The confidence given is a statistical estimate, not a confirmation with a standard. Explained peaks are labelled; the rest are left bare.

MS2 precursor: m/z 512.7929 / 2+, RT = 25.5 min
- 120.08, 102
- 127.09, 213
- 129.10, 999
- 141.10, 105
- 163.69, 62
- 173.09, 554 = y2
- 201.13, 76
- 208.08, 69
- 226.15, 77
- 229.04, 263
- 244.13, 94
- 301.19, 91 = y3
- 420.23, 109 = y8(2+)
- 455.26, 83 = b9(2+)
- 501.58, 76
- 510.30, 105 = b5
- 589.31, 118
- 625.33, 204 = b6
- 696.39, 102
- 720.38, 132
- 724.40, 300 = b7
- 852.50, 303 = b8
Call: KGPQVDVKGP (95%)
Modifications: none
Bond coverage: 6 of 9
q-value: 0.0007
From protein: Protein AHNAK2 (AHNAK2, Q8IVF2)
Observed mass: 1023.571 Da
Residues the ladder does not order: K1-G2, P3-V5

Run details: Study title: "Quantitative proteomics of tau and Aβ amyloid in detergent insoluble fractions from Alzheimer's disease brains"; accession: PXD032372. This sample is of Homo sapiens origin. The proteins underwent Lys-N digestion. The spectra come from Orbitrap Eclipse, and fragmentation was by HCD.